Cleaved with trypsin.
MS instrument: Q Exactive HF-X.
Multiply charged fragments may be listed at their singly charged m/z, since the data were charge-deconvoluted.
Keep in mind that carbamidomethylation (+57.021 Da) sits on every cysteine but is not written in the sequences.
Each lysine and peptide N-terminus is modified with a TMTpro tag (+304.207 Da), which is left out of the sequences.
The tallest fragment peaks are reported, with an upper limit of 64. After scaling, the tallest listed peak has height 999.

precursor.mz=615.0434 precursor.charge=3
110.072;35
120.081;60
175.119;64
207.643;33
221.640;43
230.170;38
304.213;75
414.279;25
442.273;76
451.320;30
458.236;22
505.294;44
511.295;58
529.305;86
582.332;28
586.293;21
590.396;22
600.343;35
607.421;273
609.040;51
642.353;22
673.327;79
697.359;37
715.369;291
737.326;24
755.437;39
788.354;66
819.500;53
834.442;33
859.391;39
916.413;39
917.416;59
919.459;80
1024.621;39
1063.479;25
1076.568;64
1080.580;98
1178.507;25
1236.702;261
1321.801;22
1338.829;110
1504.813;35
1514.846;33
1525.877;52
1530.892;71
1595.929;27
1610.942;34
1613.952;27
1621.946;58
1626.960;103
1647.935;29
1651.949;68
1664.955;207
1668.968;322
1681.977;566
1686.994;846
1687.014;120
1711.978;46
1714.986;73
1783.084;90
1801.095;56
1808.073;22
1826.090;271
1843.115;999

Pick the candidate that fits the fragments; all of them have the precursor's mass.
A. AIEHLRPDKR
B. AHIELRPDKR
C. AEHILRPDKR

C; AEHILRPDKR. Count the b and y ions that match: 7 for A, 7 for B and 10 for C.

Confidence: 0.99
Fragment ions:
m/z 110.072: H immonium
m/z 175.119: y1
m/z 304.213: y2(2+)
m/z 505.294: b2
m/z 590.396: y2-NH3
m/z 607.421: y2
m/z 609.040: precursor-H2O(3+)
m/z 642.353: b3
m/z 755.437: b4
m/z 819.500: y4
m/z 1024.621: b6
m/z 1236.702: b8
m/z 1321.801: y8-NH3
m/z 1338.829: y8
m/z 1843.115: precursor